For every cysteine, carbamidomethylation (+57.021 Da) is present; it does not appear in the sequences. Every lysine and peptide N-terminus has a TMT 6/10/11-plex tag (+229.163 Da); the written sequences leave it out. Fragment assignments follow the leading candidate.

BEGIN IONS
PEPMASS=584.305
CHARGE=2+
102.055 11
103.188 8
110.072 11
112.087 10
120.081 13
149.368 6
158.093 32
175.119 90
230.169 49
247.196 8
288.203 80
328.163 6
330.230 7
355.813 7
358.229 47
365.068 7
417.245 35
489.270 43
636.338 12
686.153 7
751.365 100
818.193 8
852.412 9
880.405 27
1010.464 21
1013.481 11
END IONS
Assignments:
175.119: y1
288.203: y2
417.245: y3
358.229: b1
489.270: b2
636.338: b3
751.365: b4
880.405: b5
158.093: y1-NH3
330.230: a1
852.412: a5
102.055: E immonium
112.087: R-NH3 immonium
120.081: F immonium
230.169: intact tag
Plausible peptides:
- QMFDELR (confidence 0.99)
Modifications: only the fixed ones
Elemental formula: C48[13C]4H83N12[15N]O15S
Share of listed intensity explained: 85%
Neutral mass: 1166.595 Da

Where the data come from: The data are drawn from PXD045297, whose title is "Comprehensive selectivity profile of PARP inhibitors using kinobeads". Source species: Homo sapiens. Sample details: material: lysate mix of HEK293, K-562, HepG2 cells and placenta; method: kinobeads pull-down, TMT labelled. For digestion, trypsin was used.